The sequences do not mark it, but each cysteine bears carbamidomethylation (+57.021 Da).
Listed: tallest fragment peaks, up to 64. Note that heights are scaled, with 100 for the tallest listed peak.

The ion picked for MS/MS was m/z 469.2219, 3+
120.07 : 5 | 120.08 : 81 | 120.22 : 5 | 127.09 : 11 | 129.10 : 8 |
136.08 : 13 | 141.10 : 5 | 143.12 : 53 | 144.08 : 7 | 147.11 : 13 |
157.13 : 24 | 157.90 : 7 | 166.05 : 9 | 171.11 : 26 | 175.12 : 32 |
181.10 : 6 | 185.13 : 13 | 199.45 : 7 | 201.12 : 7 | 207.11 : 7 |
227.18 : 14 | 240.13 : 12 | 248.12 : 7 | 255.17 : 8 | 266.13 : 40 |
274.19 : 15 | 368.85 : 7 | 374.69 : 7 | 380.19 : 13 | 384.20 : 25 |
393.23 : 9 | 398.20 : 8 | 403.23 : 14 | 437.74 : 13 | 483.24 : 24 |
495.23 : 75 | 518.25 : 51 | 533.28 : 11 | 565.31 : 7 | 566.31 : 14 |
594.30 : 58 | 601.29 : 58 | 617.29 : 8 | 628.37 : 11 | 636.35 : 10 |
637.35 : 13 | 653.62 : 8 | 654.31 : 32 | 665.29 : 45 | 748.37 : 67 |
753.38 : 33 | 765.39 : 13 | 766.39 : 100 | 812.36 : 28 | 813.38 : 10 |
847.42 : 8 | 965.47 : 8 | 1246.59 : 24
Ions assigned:
- 120.08: F immonium
- 495.23: b(4)
- 748.37: y(6)-CH4SO
- 594.30: b(5)
- 601.29: y(5)-CH4SO
- 518.25: y(4)
- 665.29: y(5)
- 266.13: b(2)
- 175.12: y(1)
- 812.36: y(6)
- 274.19: y(2)
- 403.23: y(3)
- 566.31: a(5)
Best candidate: HQTQVFM(+15.99)DEVR
How sure: high, 99%
Other candidates: -
Elemental formula: C59H92N18O20S
Error: -1.2 ppm
Explained intensity: 46%
Backbone bonds with an ion: 8 of 10
Measured neutral mass: 1404.644 Da
Order taken from the database: H1-Q2, T3-Q4

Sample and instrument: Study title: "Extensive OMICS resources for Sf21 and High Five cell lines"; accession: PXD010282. The study covers Spodoptera frugiperda and Trichoplusia ni. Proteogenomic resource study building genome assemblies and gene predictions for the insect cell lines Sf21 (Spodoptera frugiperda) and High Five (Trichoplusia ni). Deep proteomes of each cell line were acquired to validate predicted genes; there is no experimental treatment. Proteolytic enzyme: trypsin. Processing: isotope clusters collapsed and converted to charge 1; other peaks left as measured.